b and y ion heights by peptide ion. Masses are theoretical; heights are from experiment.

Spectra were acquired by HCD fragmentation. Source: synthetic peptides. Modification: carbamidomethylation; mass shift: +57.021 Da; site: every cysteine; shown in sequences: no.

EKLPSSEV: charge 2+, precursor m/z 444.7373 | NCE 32
118.086   100 y1
247.129   5 y2
258.145   16 b2
334.161   4 y3
371.229   38 b3
468.282   3 b4
518.246   22 y5
555.314   3 b5
631.330   8 y6
642.346   17 b6
759.425   2 y7
771.388   15 b7

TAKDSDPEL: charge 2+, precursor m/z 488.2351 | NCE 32
132.102   40 y1
173.092   10 b2
261.145   2 y2
301.187   4 b3
309.640   10 b6++
358.167   5 b7++
358.197   9 y3
416.214   10 b4
503.246   11 b5
618.273   100 b6
715.326   7 b7
803.378   9 y7
844.368   27 b8
874.415   3 y8

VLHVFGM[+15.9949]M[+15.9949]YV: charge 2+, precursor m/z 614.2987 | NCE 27
118.086   10 y1
213.160   4 b2
281.150   40 y2
350.219   17 b3
400.710   53 b7++
428.185   9 y3
449.287   18 b4
474.228   100 b8++
555.759   10 b9++
596.355   17 b5
632.242   5 y5
653.377   12 b6
779.310   5 y6
800.412   61 b7
947.448   86 b8
1015.438   5 y8
1110.511   18 b9

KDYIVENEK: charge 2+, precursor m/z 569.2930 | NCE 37
147.113   51 y1
244.129   53 b2
276.155   32 y2
390.198   87 y3
407.193   28 b3
519.241   79 y4
520.277   17 b4
618.309   100 y5
731.393   40 y6
748.388   11 b6
862.430   2 b7
894.457   38 y7
991.473   4 b8
1009.484   40 y8

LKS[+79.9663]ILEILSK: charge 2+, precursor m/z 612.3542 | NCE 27
147.113   15 y1
234.145   45 y2
242.186   87 b2
347.229   32 y3
409.185   8 b3
460.313   30 y4
539.301   3 b9++
555.812   55 y9++
589.356   32 y5
635.353   8 b5
702.440   48 y6
764.395   11 b6
815.524   41 y7
877.479   12 b7
982.522   100 y8
990.564   13 b8
1077.596   5 b9
1110.617   2 y9

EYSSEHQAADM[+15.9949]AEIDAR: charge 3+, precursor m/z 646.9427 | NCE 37
175.119   12 y1
246.156   100 y2
293.113   3 b2
361.183   15 y3
474.267   21 y4
603.310   24 y5
672.304   2 y12++
674.347   28 y6
733.279   4 b6
821.382   4 y7
861.337   1 b7
932.374   2 b8
936.409   3 y8
1007.446   2 y9
1078.483   2 y10
1118.438   3 b10
1206.542   1 y11

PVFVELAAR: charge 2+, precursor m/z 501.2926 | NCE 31
175.119   8 y1
197.128   36 b2
246.156   1 y2
317.193   4 y3
344.197   13 b3
430.277   8 y4
443.265   2 b4
559.320   24 y5
658.388   28 y6
756.429   1 b7
805.457   100 y7
904.525   19 y8

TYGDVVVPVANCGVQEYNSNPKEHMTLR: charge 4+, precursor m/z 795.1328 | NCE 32
175.119   38 y1
265.118   62 b2
389.251   15 y3
437.167   38 b4
506.274   31 y8++
520.291   23 y4
536.235   54 b5
563.295   15 y9++
635.304   69 b6
657.350   62 y5
663.833   31 y11++
734.372   69 b7
745.364   62 y12++
809.886   69 y13++
815.386   92 y21+++
831.425   23 b8
873.915   85 y14++
914.455   31 y24+++
923.449   23 y15++
930.493   15 b9
951.960   85 y16++
1011.540   77 y8
1031.975   62 y17++
1088.997   46 y18++
1124.515   100 y19++
1212.615   23 y10
1222.576   54 y21++
1489.722   15 y12

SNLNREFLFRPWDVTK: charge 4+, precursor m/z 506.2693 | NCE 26
147.113   7 y1
202.082   21 b2
248.160   4 y2
315.166   1 b3
347.229   6 y3
387.885   1 y9+++
451.248   1 y7++
462.256   4 y4
524.782   31 y8++
531.956   9 y12+++
569.970   40 y13+++
581.324   30 y9++
592.306   1 b14+++
607.665   100 y14+++
645.679   25 y15+++
654.859   15 y10++
714.353   1 b6
719.380   2 y11++
838.421   3 b13++
861.421   1 b7
887.955   1 b14++